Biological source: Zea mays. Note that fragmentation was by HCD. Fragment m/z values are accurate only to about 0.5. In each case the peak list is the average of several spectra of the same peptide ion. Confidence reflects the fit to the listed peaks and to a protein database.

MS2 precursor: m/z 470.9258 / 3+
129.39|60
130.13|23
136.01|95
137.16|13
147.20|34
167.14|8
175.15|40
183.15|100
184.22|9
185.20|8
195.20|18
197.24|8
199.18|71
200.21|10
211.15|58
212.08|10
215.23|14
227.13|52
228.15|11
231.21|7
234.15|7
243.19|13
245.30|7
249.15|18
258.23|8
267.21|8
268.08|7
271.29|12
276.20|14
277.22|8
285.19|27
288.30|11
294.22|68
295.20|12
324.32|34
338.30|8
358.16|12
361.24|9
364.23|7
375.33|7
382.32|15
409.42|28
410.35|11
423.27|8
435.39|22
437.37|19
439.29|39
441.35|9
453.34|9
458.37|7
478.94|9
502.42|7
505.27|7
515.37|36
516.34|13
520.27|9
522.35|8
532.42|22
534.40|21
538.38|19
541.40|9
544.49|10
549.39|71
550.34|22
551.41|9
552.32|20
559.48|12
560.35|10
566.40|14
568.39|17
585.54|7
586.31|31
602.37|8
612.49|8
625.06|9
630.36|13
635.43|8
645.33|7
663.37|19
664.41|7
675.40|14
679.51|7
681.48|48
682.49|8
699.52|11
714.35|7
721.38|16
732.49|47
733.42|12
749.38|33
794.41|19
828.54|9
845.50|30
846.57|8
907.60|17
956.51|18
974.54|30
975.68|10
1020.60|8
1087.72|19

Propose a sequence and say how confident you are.
PLLLEIGHEDFK - confident, 99%

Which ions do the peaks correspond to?
183.15 a2; 294.22 y2; 211.15 b2; 732.49 y6; 147.20 y1; 324.32 b3; 845.50 y7; 974.54 y8; 409.42 y3 or a4; 130.13 y1-NH3; 538.38 y4; 437.37 b4 or b8 2+; 1087.72 y9; 566.40 b5; 675.40 y5; 733.42 y6 isotope; 559.48 b10 2+; 975.68 y8 isotope; 544.49 y9 2+; 520.27 y4-H2O; 338.30 y5 2+; 846.57 y7 isotope; 423.27 y7 2+; 714.35 y6-H2O; 679.51 b6

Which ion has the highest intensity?
m/z 183.15 is due to a2, that is, the first 2 residues (PL), charge 1+, minus CO.

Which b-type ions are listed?
b2, b3, b5, b6 and b10.